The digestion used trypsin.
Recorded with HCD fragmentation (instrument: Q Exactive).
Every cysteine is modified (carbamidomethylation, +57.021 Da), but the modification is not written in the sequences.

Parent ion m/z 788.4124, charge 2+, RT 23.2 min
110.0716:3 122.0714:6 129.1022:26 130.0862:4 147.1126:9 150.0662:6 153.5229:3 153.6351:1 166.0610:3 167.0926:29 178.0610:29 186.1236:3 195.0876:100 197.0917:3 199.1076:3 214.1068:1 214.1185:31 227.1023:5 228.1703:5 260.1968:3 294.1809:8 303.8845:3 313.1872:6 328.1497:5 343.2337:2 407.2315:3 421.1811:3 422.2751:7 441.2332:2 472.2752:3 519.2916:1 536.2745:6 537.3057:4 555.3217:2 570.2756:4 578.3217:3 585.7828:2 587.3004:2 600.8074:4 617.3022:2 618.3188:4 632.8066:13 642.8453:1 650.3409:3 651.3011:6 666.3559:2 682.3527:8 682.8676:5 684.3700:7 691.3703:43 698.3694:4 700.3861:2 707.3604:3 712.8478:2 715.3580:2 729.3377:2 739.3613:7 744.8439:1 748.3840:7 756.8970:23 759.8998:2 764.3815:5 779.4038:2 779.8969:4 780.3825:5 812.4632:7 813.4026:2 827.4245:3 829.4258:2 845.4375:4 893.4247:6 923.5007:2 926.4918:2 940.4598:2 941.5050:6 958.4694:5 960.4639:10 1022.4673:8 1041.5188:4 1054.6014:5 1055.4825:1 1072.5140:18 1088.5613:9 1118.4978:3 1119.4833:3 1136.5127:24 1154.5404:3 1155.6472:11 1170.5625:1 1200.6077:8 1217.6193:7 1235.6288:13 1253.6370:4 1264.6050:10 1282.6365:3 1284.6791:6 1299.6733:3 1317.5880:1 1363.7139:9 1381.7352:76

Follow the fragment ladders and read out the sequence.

Precursor record: m/z 788.4124 | charge 2+ | neutral mass 1574.810 Da.

y-ion series, C-terminus onward, starting at 19.018 (water plus a proton):
y1 147.1126: +128.0948 = K
y2 294.1809: +147.0683 = F
y3 422.2751: +128.0942 = K
y4 537.3057: +115.0306 = D
y5 684.3700: +147.0643 = F
y6 812.4632: +128.0932 = K
y7 941.5050: +129.0418 = E
y8 1054.6014: +113.0964 = L/I
y9 1155.6472: +101.0458 = T
y10 1284.6791: +129.0319 = E
y11 1381.7352: +97.0561 = P
Delta (MH+ - last y): 194.08 = possibly G + H (order not shown)

b ions: N-terminus first, starting mass one proton (1.007):
b2 195.0876: +194.0803 = possibly G + H (order not shown)
b4 421.1811: +226.0935 = possibly E + P (order not shown)
b? 1154.5404: +733.3593 = a stretch of undetermined residues
b? 1282.6365: +128.0961 = K
What is left from the last b ion to MH+ less water: 275.17 = possibly F + K (order not shown)

Sequence with mass gaps: <gap 194.0803>PETLEKFDKFK. I and L are not distinguished.

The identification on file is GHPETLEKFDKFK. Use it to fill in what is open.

Gap 194.0803 -> GH (194.080)
Total: 1574.809 Da calculated, 1574.810 Da from the precursor.

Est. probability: 99%
Assigned peaks:
* 195.0876 = b2
* 1381.7352 = y11
* 691.3703 = y11(2+)
* 167.0926 = a2
* 129.1022 = y1-18
* 1155.6472 = y9
* 147.1126 = y1
* 1363.7139 = y11-18
* 294.1809 = y2
* 684.3700 = y5
* 812.4632 = y6
* 422.2751 = y3
* 1284.6791 = y10
* 941.5050 = y7
* 227.1023 = int(PE)
* 328.1497 = int(PET)
* 1054.6014 = y8
* 698.3694 = int(PETLEK)
* 130.0862 = y1-17
* 537.3057 = y4
* 779.8969 = prec-17(2+)
* 570.2756 = int(PETLE)
* 1154.5404 = b10
* 472.2752 = int(TLEK)
* 199.1076 = int(PE-28)
* 578.3217 = y9(2+)
* 421.1811 = b4
* 110.0716 = imm H
* 1282.6365 = b11
* 666.3559 = y5-18
* 441.2332 = int(PETL)
* 715.3580 = b12(2+)
* 759.8998 = y12(2+)
* 779.4038 = prec-18(2+)
* 617.3022 = b6-18
* 923.5007 = y7-18
* 642.8453 = y10(2+)
* 519.2916 = y4-18
Probable second peptide in the scan: VNVKNEEIDEM[Oxidation]IK/2 at m/z 788.90, with b2 214.1185, y2 260.1968, b3 313.1872, y3 407.2315, y4 536.2745, b5 555.3217, y5 651.3011, y6 764.3815, y7 893.4247, b8 926.4918, y8 1022.4673, b9 1041.5188, y9 1136.5127, b10 1170.5625, y10 1264.6050, b11 1317.5880